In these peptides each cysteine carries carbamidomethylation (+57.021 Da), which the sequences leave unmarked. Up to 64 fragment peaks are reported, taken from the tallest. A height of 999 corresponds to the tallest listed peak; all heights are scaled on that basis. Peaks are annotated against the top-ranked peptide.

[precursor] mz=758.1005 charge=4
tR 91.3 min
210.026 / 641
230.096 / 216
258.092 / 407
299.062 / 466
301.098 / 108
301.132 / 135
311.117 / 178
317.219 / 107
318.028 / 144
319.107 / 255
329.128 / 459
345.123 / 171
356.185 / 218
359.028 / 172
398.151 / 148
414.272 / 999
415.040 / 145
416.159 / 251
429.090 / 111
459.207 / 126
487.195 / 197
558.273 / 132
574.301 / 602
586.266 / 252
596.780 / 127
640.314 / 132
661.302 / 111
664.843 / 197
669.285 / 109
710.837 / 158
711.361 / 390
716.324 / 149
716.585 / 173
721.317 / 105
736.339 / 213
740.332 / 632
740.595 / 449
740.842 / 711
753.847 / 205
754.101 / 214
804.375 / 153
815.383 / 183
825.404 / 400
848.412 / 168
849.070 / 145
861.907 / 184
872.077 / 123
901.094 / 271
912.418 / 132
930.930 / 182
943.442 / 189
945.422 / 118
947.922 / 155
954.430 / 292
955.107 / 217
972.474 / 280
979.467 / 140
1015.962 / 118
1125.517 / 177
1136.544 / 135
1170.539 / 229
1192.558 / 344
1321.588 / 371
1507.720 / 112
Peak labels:
int PC-CO: 230.10
int PC: 258.09
int CSA-H2O: 301.10
a3: 301.13
b3-H2O: 311.12
y3: 317.22
int CSA: 319.11
b3: 329.13
int PCS: 345.12
y6²⁺: 356.19
b4-H2O: 398.15
y4: 414.27
b4: 416.16
b5: 487.20
a6: 558.27
y5: 574.30
b6: 586.27
y10²⁺: 596.78
y11²⁺: 661.30
y12²⁺: 710.84
y6: 711.36
precursor-NH3⁴⁺: 753.85
precursor-NH3⁴⁺+i: 754.10
y22³⁺: 815.38
y7: 825.40
y23³⁺: 848.41
y15²⁺: 861.91
y24³⁺: 872.08
y25³⁺: 901.09
b19²⁺: 947.92
y26³⁺: 954.43
y8: 972.47
y20²⁺: 1125.52
b12: 1170.54
y10: 1192.56
y11: 1321.59
y13: 1507.72
Sequence: APCSAVGHGGIYHSQSVEGYFNHCPGLK
ID confidence: 99%
Modifications: only the fixed ones; Chemical formula: C132H193N39O40S2; Protein match: 3-methyl-2-oxobutanoate dehydrogenase (2-methylpropanoyl-transferring) (LtaPh_3501600, A0A640KSL7); Residues: 160-187; Species: Leishmania tarentolae; Neutral mass: 3028.373 Da; Residues the ladder does not order: A1-P2, G7-H8, G9-Y12, S14-Q15, G26-K28

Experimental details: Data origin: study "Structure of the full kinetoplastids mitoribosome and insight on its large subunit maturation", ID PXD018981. The study covers Leishmania tarentolae and Trypanosoma cruzi cruzi. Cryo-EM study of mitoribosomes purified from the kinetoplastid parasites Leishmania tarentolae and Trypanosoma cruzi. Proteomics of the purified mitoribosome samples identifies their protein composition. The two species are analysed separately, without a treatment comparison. The peptides result from digestion with trypsin. Instrument and fragmentation method: Q Exactive, HCD.